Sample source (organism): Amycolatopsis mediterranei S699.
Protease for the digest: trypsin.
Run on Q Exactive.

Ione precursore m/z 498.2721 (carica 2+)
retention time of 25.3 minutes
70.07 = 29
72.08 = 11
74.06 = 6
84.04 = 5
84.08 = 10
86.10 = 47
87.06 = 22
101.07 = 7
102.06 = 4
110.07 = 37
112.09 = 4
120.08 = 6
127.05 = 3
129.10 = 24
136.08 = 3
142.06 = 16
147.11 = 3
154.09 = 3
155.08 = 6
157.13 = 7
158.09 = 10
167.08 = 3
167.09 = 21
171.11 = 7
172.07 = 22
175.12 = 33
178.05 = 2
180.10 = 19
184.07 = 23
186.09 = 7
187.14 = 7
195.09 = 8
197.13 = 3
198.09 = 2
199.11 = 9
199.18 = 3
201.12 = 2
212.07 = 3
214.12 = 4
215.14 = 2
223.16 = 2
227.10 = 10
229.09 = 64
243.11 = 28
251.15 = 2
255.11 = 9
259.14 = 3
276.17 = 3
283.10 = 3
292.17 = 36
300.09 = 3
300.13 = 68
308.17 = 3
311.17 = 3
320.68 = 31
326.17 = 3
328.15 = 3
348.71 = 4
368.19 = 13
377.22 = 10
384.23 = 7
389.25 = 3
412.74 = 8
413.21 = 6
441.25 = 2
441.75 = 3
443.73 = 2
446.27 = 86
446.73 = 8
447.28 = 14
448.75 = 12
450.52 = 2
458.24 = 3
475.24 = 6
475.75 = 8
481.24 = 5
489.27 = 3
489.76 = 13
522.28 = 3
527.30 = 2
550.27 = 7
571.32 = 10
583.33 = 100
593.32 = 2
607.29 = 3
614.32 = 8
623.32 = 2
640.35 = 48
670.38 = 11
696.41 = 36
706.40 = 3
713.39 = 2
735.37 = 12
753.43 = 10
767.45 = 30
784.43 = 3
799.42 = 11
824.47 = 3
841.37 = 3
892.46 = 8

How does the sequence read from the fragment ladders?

Precursor: m/z 498.2721; charge: 2+; neutral mass: 994.530 Da.

Reading from the C-terminal end, the y series starts at water plus a proton (19.018):
y1 175.12: +156.10 = R
y2 276.17: +101.05 = T
y3 389.25: +113.08 = L/I
y4 446.27: +57.02 = G
y5 583.33: +137.06 = H
y6 696.41: +113.08 = L/I
y7 767.45: +71.04 = A
Final y -> MH+: 228.09 = maybe M + P, or N + N; order not shown

Start at 1.007 (a proton) and follow the b series from the N-terminus:
b2 229.09: +228.08 = maybe M + P, or N + N; order not shown
b3 300.13: +71.04 = A
b4 413.21: +113.08 = L/I
b5 550.27: +137.06 = H
b6 607.29: +57.02 = G
Last b -> MH+ - H2O (whole peptide): 370.24 = a stretch of undetermined residues

Putting the steps together: <228.08>ALHGLTR. This is not a full sequence. Any L could be I.

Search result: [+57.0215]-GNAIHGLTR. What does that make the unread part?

228.08: [+57.0215]-GN, 228.086 by calculation
Its calculated mass is 994.531 Da, and the precursor gives 994.530.

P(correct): 0.85
Interpreted peaks: 74.06 = imm. T; 86.10 = imm. L/I; 87.06 = a1+; 110.07 = imm. H; 112.09 = imm. R-NH3; 158.09 = y1-NH3+; 167.09 = int. HG-CO; 171.11 = int. GL; 175.12 = y1+; 186.09 = int. NA; 187.14 = int. LT-CO; 195.09 = int. HG; 197.13 = int. LT-H2O; 212.07 = b2-NH3+; 215.14 = int. LT; 223.16 = int. IH-CO; 229.09 = b2+; 251.15 = int. IH; 259.14 = y2-NH3+; 276.17 = y2+; 283.10 = b3-NH3+; 292.17 = y5++; 300.13 = b3+; 308.17 = int. IHG; 348.71 = y6++; 384.23 = y7++; 389.25 = y3+; 413.21 = b4+; 441.25 = y8++; 446.27 = y4+; 489.27 = p-H2O++; 489.76 = p-NH3++; 522.28 = a5+; 550.27 = b5+; 583.33 = y5+; 607.29 = b6+; 696.41 = y6+; 767.45 = y7+